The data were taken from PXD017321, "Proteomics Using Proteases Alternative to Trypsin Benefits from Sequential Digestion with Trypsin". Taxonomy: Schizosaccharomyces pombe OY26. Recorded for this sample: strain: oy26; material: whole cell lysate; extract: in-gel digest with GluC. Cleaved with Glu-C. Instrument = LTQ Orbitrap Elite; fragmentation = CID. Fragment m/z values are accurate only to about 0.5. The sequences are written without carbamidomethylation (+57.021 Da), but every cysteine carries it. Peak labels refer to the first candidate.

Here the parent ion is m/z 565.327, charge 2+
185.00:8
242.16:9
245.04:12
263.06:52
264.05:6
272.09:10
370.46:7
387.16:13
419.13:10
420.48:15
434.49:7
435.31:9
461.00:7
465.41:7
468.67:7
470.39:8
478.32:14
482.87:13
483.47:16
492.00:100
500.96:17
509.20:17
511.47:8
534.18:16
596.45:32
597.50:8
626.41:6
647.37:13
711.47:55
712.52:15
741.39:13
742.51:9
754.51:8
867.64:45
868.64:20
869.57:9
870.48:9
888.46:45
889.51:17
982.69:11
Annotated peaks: 242.16 b2, 245.04 y2-H2O, 263.06 y2, 370.46 b3, 419.13 y4, 434.49 b8^2, 465.41 b4-H2O, 483.47 b4, 492.00 b9^2, 534.18 y5, 596.45 b5, 597.50 b5 isotope, 647.37 y6, 711.47 b6, 712.52 b6 isotope, 867.64 b8, 868.64 b8 isotope, 888.46 y8, 889.51 y8 isotope, 982.69 b9
Peptide call: IKKLIDGVDE - high, 99%
Mods: none
Chemical formula: C50H88N12O17
Calculated monoisotopic mass: 1128.6390 Da
Matched intensity: 71%
Backbone bonds with an ion: 7 of 9
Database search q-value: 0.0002
Source protein: Farnesyl pyrophosphate synthase (fps1, O14230)
Species: Schizosaccharomyces pombe
Observed mass: 1128.639 Da
Order not fixed by the main ion series: I1-K2, G7-V8